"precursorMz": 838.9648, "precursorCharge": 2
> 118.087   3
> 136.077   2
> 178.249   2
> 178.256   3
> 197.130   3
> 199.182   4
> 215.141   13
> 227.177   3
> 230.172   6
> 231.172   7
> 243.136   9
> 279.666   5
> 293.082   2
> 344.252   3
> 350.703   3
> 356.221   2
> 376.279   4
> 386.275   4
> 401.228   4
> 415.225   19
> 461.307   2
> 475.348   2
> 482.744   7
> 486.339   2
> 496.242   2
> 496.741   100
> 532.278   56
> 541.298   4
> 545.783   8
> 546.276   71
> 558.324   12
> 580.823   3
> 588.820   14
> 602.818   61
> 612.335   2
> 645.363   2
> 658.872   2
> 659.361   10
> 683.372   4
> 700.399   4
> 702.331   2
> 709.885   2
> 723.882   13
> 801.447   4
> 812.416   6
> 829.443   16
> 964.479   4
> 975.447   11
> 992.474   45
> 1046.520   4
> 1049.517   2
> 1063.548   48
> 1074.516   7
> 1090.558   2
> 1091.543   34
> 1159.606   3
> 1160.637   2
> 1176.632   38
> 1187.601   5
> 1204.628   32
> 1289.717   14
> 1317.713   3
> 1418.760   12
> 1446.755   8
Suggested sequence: [TMT6plex]-RGDAAEM[Dioxidation]VLIELV (confidence 90%)
Chemical formula: C69[13C]4H126N17[15N]O24S
Theoretical neutral mass: 1675.9018 Da
Error: +7.9 ppm
Explained intensity: 81%
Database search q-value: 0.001
Measured neutral mass: 1675.915 Da
Peak labels:
118.09  y1
199.18  internal-LI-CO
215.14  internal-IE-CO
227.18  internal-LI
230.17  tag ion
231.17  y2
243.14  internal-IE
293.08  internal-EM[Dioxidation]
356.22  internal-LIE
386.28  b1
415.23  b6++
496.74  b7++
541.30  b3-NH3
546.28  b8++
558.32  b3
602.82  b9++
612.34  b4-NH3
659.36  b10++
683.37  b5-NH3
700.40  b5
723.88  b11++
801.45  a6
812.42  b6-NH3
829.44  b6
964.48  a7
975.45  b7-NH3
992.47  b7
1063.55  a8
1074.52  b8-NH3
1091.54  b8
1176.63  a9
1187.60  b9-NH3
1204.63  b9
1289.72  a10
1317.71  b10
1418.76  a11
1446.76  b11

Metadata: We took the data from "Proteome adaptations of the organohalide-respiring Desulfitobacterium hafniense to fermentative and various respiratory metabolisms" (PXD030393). The specimen is from Desulfitobacterium hafniense DCB-2. Sample conditions: strain: DCB-2; material: cells; extract: OFF-Gel peptide fraction; fraction: 01. Proteins were digested with trypsin. Acquisition details: instrument Orbitrap Fusion Lumos, fragmentation HCD.